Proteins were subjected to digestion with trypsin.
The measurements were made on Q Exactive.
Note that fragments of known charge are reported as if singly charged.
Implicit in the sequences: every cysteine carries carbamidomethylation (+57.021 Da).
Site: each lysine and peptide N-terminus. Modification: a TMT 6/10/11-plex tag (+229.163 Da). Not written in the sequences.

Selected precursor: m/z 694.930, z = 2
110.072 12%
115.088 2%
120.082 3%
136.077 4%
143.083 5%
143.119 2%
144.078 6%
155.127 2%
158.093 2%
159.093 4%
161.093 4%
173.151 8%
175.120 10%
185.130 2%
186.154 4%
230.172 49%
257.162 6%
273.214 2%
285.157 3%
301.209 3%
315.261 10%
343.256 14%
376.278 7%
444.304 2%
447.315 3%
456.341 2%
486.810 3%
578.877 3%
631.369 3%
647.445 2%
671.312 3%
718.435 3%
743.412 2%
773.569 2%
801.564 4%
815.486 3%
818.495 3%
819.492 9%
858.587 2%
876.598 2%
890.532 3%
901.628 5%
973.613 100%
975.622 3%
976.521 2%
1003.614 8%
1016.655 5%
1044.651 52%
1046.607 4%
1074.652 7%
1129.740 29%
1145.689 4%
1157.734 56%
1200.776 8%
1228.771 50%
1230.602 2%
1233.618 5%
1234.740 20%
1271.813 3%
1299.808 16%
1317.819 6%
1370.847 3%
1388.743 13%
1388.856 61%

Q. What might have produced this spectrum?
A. ITKGDALAAA
How sure: very strong, 99%

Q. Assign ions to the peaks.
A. 143.083 y2-H2O, 161.093 y2, 185.130 internal AL, 230.172 tag ion, 315.261 a1, 343.256 b1, 444.304 b2, 631.369 internal TKGD, 773.569 a3, 801.564 b3, 858.587 b4, 973.613 b5, 1016.655 a6, 1044.651 b6, 1046.607 y9, 1129.740 a7, 1157.734 b7, 1200.776 a8, 1228.771 b8, 1271.813 a9, 1299.808 b9, 1388.856 precursor

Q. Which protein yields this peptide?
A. Dihydrolipoyllysine-residue succinyltransferase component of 2-oxoglutarate dehydrogenase complex (sucB, P52993), residues 143 to 152.